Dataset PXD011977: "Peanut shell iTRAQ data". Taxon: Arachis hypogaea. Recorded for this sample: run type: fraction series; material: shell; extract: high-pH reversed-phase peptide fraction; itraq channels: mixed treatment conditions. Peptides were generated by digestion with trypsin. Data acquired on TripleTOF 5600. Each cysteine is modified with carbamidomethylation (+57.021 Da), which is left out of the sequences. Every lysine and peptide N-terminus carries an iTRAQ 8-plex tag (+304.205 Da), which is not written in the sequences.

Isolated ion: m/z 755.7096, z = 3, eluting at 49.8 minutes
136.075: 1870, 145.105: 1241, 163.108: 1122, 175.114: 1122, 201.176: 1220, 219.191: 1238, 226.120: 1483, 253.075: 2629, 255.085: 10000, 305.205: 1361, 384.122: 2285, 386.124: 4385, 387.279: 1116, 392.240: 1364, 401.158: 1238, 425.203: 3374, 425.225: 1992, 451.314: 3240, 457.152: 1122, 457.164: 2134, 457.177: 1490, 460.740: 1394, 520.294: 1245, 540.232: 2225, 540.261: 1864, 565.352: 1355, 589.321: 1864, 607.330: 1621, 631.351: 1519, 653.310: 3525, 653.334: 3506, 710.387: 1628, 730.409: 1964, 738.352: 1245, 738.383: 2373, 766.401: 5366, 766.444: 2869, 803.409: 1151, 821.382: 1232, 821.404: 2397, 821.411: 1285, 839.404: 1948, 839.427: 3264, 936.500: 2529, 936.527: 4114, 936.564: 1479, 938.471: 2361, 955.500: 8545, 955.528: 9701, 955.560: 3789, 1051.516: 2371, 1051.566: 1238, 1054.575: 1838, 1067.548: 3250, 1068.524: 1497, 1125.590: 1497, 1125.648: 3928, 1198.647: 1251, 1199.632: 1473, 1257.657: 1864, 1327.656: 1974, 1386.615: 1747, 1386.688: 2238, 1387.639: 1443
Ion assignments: 136.075 immonium Y, 392.240 b1, 520.294 b2, 540.232 y4, 589.321 b3-H2O, 607.330 b3, 653.334 y5, 710.387 a4, 738.383 b4, 766.401 y6, 821.404 y14-NH3++, 821.411 b5-H2O, 839.427 b5, 936.527 y8, 1067.548 b7, 1327.656 y11
Candidate: SQSMTVEFDGILLDYSR
Conf.: 99%
Competing matches: n/a
Share of listed intensity explained: 26%
Cleavages seen: 11 of 16
Observed mass: 2264.107 Da
Order not shown by the fragments: F8-D9, G10-I11, D14-R17